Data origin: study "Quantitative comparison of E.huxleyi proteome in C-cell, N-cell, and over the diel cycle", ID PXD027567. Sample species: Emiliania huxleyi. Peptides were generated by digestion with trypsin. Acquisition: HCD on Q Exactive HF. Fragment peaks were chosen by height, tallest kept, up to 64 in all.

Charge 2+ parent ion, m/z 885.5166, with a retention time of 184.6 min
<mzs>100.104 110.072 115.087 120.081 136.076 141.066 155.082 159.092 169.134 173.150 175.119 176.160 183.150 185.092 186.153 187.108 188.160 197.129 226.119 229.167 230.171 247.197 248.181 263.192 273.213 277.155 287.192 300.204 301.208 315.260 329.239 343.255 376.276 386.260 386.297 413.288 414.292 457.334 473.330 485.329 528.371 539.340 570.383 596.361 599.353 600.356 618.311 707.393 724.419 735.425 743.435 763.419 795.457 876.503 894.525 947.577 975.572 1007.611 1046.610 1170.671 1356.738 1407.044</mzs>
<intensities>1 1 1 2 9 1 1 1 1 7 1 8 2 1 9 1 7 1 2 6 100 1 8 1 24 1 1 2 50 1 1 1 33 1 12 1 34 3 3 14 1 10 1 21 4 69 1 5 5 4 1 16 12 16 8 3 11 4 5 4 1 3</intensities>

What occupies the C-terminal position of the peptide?
Residue: lysine (K).

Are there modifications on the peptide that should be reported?
Yes. Modification(s): a TMT 6/10/11-plex tag on the N-terminus and a TMT 6/10/11-plex tag on K12.

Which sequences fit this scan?
[TMT6plex]-ALADYLVAQGYK[TMT6plex], 0.99

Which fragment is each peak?
Imm-Y 136.076, cleaved tag 230.171, a1 273.213, YL internal 277.155, b1 301.208, y1 376.276, a2 386.297, b2 414.292, a3 457.334, b3 485.329, y2 539.340, y3 596.361, b4 600.356, y4-17 707.393, y4 724.419, a5 735.425, b5 763.419, y5 795.457, b6 876.503, y6 894.525, a7 947.577, b7 975.572, y7 1007.611, b8 1046.610, y8 1170.671, y10 1356.738

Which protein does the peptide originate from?
Serine hydroxymethyltransferase (EMIHUDRAFT_433725, R1DPF5), residues 317 to 328.

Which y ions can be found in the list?
y1, y2, y3, y4, y5, y6, y7, y8 and y10.